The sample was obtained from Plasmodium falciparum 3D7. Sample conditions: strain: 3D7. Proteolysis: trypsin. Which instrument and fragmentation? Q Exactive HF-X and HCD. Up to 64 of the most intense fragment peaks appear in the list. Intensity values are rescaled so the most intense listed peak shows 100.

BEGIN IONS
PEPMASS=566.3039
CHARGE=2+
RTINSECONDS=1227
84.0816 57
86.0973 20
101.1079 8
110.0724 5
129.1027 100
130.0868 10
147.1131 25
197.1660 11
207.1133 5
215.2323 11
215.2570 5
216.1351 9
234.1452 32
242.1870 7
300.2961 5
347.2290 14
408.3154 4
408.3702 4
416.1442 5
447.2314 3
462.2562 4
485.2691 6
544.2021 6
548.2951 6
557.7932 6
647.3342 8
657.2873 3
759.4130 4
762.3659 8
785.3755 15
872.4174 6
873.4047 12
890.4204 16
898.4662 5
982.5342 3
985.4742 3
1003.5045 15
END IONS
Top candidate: KIQDNADISK (almost certain, 99%)
PTMs: none
Calculated monoisotopic mass: 1130.5932 Da
Precursor mass error: +0.1 ppm
Explained intensity: 83%
Source protein: 60S ribosomal protein L7, putative (PF3D7_0307200, O97250)
Residues: 175-184
Neutral mass: 1130.593 Da
Residues the ladder does not order: N5-A6
Marked peaks: 84.0816 [immonium K-NH3] | 86.0973 [immonium L/I] | 101.1079 [a1] | 129.1027 [y1-H2O] | 130.0868 [y1-NH3] | 147.1131 [y1] | 216.1351 [y2-H2O] | 234.1452 [y2] | 242.1870 [b2] | 347.2290 [y3] | 416.1442 [internal DNAD] | 462.2562 [y4] | 485.2691 [b4] | 557.7932 [p-NH3++] | 647.3342 [y6] | 762.3659 [y7] | 785.3755 [b7] | 872.4174 [y8-H2O] | 873.4047 [y8-NH3] | 890.4204 [y8] | 898.4662 [b8] | 1003.5045 [y9]